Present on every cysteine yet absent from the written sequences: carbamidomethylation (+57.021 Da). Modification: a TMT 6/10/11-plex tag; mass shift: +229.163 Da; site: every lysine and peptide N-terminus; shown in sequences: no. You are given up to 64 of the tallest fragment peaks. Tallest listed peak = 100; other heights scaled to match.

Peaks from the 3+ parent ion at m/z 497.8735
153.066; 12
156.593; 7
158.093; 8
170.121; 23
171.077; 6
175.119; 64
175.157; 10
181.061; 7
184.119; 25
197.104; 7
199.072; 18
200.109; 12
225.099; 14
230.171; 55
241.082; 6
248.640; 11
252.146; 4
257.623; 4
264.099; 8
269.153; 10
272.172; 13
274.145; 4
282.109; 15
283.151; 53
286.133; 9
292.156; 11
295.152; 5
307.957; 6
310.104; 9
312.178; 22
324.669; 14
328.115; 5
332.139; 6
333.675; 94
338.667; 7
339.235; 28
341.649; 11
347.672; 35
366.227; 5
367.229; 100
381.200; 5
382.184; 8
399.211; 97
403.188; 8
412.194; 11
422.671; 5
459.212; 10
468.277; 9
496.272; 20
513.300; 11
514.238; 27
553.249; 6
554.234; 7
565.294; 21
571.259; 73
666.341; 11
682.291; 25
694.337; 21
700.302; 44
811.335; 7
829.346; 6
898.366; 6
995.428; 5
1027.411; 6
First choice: HES[+79.9663]EEGDSHR
Match probability: 0.99
Mass error: -0.2 ppm; Explained intensity: 73%; Protein: Pre-mRNA 3'-end-processing factor FIP1 (FIP1L1, Q6UN15); Species: Homo sapiens; Residues the ladder does not order: none
Matched peaks:
153.066; 12 "?"
156.593; 7 "y2²⁺"
158.093; 8 "y1-NH3"
170.121; 23 "?"
171.077; 6 "?"
175.119; 64 "y1"
175.157; 10 "?"
181.061; 7 "?"
184.119; 25 "b1²⁺"
197.104; 7 "SH-CO internal"
199.072; 18 "?"
200.109; 12 "y3²⁺"
225.099; 14 "SH internal"
230.171; 55 "whole tag"
241.082; 6 "?"
248.640; 11 "b2²⁺"
252.146; 4 "?"
257.623; 4 "y4²⁺"
264.099; 8 "?"
269.153; 10 "?"
272.172; 13 "?"
274.145; 4 "?"
282.109; 15 "?"
283.151; 53 "b3-H3PO4²⁺"
286.133; 9 "y5²⁺"
292.156; 11 "?"
295.152; 5 "y2-NH3"
307.957; 6 "?"
310.104; 9 "?"
312.178; 22 "y2"
324.669; 14 "?"
328.115; 5 "?"
332.139; 6 "b3²⁺"
333.675; 94 "?"
338.667; 7 "?"
339.235; 28 "a1"
341.649; 11 "y6-H2O²⁺"
347.672; 35 "b4-H3PO4²⁺"
366.227; 5 "?"
367.229; 100 "b1"
381.200; 5 "y3-H2O"
382.184; 8 "y3-NH3"
399.211; 97 "y3"
403.188; 8 "?"
412.194; 11 "b5-H3PO4²⁺"
422.671; 5 "?"
459.212; 10 "?"
468.277; 9 "a2"
496.272; 20 "b2"
513.300; 11 "?"
514.238; 27 "y4"
553.249; 6 "y5-H2O"
554.234; 7 "y5-NH3"
565.294; 21 "b3-H3PO4"
571.259; 73 "y5"
666.341; 11 "?"
682.291; 25 "y6-H2O"
694.337; 21 "b4-H3PO4"
700.302; 44 "y6"
811.335; 7 "y7-H2O"
829.346; 6 "y7"
898.366; 6 "y8-H3PO4"
995.428; 5 "b7-H3PO4"
1027.411; 6 "y9-H3PO4"

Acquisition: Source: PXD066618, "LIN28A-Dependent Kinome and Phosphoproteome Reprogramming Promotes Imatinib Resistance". The specimen is from Homo sapiens. The study compares the proteome and phosphoproteome of the K562 chronic myeloid leukemia cell line with an imatinib-resistant derivative (ImR), cultured with or without imatinib, to find mediators of tyrosine kinase inhibitor resistance. Further TMT plexes compare ImR cells with LIN28A shRNA knockdown against scrambled control, and K562 cells overexpressing LIN28A against empty vector. Each run is a high-pH fraction of one multiplexed TMT-11plex pool, so conditions are mixed within each run. The sample: material: cells; medium: IMDM with GlutaMAX and 10% fetal bovine serum; extract: pSer/pThr phosphopeptides (Ti4+-IMAC). The proteins underwent trypsin digestion. Recorded with HCD fragmentation (instrument: Q Exactive Plus).